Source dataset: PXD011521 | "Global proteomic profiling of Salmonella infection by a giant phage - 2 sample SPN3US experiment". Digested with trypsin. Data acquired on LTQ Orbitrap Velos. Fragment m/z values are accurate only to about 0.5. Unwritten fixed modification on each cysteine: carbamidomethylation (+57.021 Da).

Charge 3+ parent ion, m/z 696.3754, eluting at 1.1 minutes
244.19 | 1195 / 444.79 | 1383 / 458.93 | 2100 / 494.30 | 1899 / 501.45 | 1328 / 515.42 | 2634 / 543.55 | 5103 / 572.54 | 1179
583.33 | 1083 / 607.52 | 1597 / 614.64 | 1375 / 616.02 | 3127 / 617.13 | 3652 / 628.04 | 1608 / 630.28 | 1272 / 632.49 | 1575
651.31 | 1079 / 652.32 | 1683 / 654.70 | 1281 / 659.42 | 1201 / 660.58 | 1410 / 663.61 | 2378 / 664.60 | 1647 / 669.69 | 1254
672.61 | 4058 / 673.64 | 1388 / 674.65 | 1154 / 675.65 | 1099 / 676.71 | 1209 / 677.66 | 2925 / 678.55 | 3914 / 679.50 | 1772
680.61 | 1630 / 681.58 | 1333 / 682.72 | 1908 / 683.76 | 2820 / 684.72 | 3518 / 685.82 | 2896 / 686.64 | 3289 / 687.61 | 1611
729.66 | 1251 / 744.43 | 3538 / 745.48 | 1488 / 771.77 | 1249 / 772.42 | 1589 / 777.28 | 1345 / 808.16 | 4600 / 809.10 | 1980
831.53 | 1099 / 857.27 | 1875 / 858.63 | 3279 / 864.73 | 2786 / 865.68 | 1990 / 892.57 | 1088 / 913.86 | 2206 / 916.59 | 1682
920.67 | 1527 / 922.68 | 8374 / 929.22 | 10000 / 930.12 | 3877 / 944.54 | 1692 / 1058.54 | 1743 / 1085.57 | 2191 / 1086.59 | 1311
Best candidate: VEHLINPILNSLNEEQPK
How sure: 99%
Alternative assignments: none
Modified residues: none | Bonds covered: 9 of 17 | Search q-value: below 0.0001 | Observed mass: 2086.104 Da | Residues the ladder does not order: V1-I8, P17-K18
Ion assignments: 244.19: y2 | 458.93: b8++ | 501.45: y4 | 515.42: b9++ | 572.54: b10++ | 616.02: b11++ | 630.28: y5 | 663.61: b12-H2O++ or y17+++ | 672.61: b12++ | 729.66: b13++ | 744.43: y6 | 745.48: y6 M+1 | 857.27: y7 | 858.63: b15++ | 916.59: b8 | 922.68: b16++ | 944.54: y8 | 1058.54: y9